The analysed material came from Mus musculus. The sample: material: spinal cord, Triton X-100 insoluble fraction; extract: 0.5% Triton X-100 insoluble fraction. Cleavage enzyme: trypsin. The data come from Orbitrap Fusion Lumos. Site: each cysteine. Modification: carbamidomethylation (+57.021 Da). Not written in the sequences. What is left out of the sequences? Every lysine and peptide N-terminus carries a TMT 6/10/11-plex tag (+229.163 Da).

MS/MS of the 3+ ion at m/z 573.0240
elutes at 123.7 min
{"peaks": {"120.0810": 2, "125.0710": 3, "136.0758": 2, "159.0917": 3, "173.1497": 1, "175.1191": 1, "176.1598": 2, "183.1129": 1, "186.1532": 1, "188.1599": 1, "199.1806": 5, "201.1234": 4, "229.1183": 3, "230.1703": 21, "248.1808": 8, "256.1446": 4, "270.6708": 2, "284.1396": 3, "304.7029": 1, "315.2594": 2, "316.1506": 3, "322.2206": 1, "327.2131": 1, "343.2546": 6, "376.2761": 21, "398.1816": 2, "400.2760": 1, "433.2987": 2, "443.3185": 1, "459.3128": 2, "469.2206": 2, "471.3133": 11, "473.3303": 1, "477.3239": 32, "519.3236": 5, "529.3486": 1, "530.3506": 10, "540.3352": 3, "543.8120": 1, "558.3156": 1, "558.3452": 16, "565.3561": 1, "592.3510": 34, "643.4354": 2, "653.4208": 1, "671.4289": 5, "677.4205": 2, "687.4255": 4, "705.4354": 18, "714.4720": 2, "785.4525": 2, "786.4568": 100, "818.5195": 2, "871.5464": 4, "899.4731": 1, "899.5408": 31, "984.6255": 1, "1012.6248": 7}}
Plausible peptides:
#1 LQSLDLLLDTK, 0.99
Theoretical neutral mass: 1716.0439 Da
Precursor mass error: +3.7 ppm
Explained intensity: 84%
Backbone bonds with an ion: 10 of 10
Assignments: 183.1129: int. SL-18, 201.1234: int. SL, 229.1183: int. LD, 230.1703: intact tag, 315.2594: a1, 316.1506: int. SLD, 343.2546: b1, 376.2761: y1, 443.3185: a2, 459.3128: y2-18, 471.3133: b2, 477.3239: y2, 530.3506: a3, 540.3352: b3-18, 558.3452: b3, 592.3510: y3, 643.4354: a4, 653.4208: b4-18, 671.4289: b4, 687.4255: y4-18, 705.4354: y4, 786.4568: b5, 818.5195: y5, 871.5464: a6, 899.5408: b6, 984.6255: a7, 1012.6248: b7